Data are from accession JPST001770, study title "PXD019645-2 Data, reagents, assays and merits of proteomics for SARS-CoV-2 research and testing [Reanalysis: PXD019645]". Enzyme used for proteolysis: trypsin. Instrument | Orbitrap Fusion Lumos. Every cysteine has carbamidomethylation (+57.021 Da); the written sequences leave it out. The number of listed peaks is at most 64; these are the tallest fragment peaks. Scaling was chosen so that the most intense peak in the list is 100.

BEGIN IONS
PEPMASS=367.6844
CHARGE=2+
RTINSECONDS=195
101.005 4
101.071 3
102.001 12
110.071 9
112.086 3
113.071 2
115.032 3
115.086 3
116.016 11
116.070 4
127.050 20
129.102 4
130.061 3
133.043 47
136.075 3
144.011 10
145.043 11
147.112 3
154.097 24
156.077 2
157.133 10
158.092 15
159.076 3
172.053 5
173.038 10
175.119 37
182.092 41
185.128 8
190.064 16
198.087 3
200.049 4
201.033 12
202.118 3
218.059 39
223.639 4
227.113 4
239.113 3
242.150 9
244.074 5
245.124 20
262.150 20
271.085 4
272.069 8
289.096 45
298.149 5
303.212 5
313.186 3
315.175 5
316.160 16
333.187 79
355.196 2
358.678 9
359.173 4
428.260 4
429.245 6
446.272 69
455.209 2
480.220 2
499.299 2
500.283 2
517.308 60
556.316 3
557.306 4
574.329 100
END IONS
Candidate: CGALASR, probability 0.99
Mods: only the fixed ones; Molecular formula: C28H51N11O10S; Calculated monoisotopic mass: 733.3541 Da; Precursor error: +0.2 ppm
Ions assigned:
- y1, 175.119
- y2, 262.150
- y3, 333.187
- y4, 446.272
- y4++, 223.639
- y5, 517.308
- y6, 574.329
- b2, 218.059
- b3, 289.096
- y1-NH3, 158.092
- y2-NH3, 245.124
- y3-H2O, 315.175
- y3-NH3, 316.160
- y4-H2O, 428.260
- y4-NH3, 429.245
- y5-H2O, 499.299
- y5-NH3, 500.283
- y6-H2O, 556.316
- y6-NH3, 557.306
- b2-H2O, 200.049
- b3-H2O, 271.085
- b5-H2O, 455.209
- a1, 133.043
- a2, 190.064
- p-H2O++, 358.678
- p-NH3++, 359.173
- int(AL-CO), 157.133
- int(AS), 159.076
- int(AL), 185.128
- int(GAL), 242.150
- int(GALA), 313.186
- R-NH3 immonium, 112.086